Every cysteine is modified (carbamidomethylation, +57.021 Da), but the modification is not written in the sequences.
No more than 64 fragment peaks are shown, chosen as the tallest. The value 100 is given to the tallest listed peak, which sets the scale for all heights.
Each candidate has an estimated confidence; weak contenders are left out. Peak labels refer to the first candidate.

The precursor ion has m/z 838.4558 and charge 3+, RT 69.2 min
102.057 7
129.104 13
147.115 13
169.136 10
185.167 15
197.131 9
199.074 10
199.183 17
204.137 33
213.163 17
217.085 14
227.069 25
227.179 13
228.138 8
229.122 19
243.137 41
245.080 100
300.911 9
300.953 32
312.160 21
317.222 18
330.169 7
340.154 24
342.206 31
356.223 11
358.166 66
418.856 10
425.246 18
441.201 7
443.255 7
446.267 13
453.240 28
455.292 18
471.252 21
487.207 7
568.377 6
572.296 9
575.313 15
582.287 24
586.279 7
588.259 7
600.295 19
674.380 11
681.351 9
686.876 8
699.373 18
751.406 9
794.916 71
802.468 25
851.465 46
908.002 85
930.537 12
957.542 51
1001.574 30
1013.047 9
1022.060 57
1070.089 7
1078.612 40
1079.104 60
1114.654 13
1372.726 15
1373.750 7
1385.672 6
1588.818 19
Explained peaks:
ion	m/z
a1	102.057
y1-H2O	129.104
y1	147.115
int(VL-CO)	185.167
int(IL-CO)	199.183
y2	204.137
int(VL)	213.163
a2	217.085
b2-H2O	227.069
int(IL)	227.179
int(DI)	229.122
int(LE)	243.137
b2	245.080
y3	317.222
a3	330.169
b3-H2O	340.154
int(DIL)	342.206
int(ILE)	356.223
b3	358.166
a4	443.255
y4	446.267
b4-H2O	453.240
int(ILEV)	455.292
b4	471.252
a5	572.296
y5	575.313
b5-H2O	582.287
b5	600.295
y6	674.380
b6-H2O	681.351
y12(2+)	686.876
b6	699.373
y13(2+)	751.406
y14(2+)	794.916
y15(2+)	851.465
y16(2+)	908.002
y8	930.537
y17(2+)	957.542
y9	1001.574
y18-H2O(2+)	1013.047
y18(2+)	1022.060
y19-NH3(2+)	1070.089
y19(2+)	1078.612
y10	1114.654
y14	1588.818
Best match: EDILEVLISEEEIAQKVEELGK
Probability: 99%
Modifications: none; Mass error: +11.8 ppm; Share of listed intensity explained: 80%; Source protein: Hypoxanthine phosphoribosyltransferase (hpt, A0A1D2L0M0); Residues: 3-24; Species: Brochothrix thermosphacta; Residues the ladder does not order: E1-D2, Q15-K16

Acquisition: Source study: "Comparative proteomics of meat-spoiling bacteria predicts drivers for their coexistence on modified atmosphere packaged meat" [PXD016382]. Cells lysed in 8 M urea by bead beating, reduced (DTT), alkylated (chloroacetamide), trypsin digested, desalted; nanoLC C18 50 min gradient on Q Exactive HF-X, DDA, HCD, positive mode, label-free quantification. Protein cleavage by trypsin. Spectra from Q Exactive HF-X, fragmentation method HCD.